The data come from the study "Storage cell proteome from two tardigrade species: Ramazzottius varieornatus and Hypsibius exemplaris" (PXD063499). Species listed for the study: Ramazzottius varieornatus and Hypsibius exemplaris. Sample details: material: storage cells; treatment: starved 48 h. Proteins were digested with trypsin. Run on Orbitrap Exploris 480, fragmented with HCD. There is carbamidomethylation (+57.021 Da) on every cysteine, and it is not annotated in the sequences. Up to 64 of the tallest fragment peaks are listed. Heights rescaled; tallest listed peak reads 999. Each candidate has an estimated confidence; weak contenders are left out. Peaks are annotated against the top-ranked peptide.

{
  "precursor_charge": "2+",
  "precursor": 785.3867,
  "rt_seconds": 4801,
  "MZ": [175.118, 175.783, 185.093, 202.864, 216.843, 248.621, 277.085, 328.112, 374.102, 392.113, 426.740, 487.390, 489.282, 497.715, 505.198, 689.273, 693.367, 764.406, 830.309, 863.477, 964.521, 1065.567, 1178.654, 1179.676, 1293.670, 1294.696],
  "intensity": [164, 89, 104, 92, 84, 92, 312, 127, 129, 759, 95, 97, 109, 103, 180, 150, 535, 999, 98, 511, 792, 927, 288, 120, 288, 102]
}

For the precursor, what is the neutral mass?
The m/z less the proton mass (1.00728), all multiplied by 2, is 1568.759 Da.

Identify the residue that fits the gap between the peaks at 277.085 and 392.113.
A difference of 115.028 is observed; it matches aspartate (D), residue mass 115.027.

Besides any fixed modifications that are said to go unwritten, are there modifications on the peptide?
Yes (oxidation on M1).

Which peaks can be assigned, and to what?
175.118 y1 | 277.085 b2 | 328.112 b3-CH4SO | 374.102 b3-H2O | 392.113 b3 | 489.282 y4 | 505.198 b4 | 689.273 b6-H2O | 693.367 y6 | 764.406 y7 | 863.477 y8 | 964.521 y9 | 1065.567 y10 | 1178.654 y11 | 1293.670 y12

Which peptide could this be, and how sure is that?
M[Oxidation]EDLTTVAGFSQVR 99%

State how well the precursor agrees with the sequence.
Calculated m/z 785.3825 implies an error of +5.3 ppm.